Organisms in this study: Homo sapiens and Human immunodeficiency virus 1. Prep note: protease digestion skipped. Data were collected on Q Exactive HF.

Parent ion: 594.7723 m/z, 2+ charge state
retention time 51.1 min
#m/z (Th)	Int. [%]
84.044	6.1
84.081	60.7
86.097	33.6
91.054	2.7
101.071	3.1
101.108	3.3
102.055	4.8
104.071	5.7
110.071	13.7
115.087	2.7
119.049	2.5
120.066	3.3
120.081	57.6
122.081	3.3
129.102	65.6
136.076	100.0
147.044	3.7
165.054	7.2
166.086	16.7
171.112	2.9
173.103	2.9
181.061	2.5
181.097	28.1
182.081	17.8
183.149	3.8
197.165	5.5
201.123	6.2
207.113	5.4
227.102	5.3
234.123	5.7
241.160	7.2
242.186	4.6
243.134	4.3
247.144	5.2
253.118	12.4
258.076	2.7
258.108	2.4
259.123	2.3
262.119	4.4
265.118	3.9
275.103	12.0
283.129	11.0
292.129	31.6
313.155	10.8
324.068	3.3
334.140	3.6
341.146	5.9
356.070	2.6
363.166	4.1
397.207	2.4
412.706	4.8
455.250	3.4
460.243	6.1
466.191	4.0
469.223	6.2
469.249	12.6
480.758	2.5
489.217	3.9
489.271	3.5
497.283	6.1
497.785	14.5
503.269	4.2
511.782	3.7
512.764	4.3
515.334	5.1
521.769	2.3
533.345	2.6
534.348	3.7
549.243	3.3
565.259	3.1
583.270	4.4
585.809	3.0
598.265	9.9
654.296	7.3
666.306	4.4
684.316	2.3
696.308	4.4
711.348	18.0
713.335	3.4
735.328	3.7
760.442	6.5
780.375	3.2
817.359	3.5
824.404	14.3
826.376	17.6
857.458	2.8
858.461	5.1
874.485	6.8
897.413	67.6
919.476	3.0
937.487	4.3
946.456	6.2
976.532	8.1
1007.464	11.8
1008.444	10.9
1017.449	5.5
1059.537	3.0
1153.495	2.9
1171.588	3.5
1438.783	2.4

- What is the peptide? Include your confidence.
  YQADIERMY
Est. probability: 0.99
Not ruled out: none

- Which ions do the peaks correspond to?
  E-H2O immonium 84.044
L/I immonium 86.097
Q immonium 101.071
E immonium 102.055
Y immonium 136.076
y1 182.081
b2-NH3 275.103
b2 292.129
b3 363.166
y3 469.223
y4 598.265
y5 711.348
y6 826.376
y7 897.413
b8 1007.464
y8-NH3 1008.444
Further peaks fit a co-eluting peptide: YNRDFKISF, 2+, precursor 595.30. Ions: y1 166.086, y2 253.118, b4 549.243, b5 696.308, b6 824.404, b7 937.487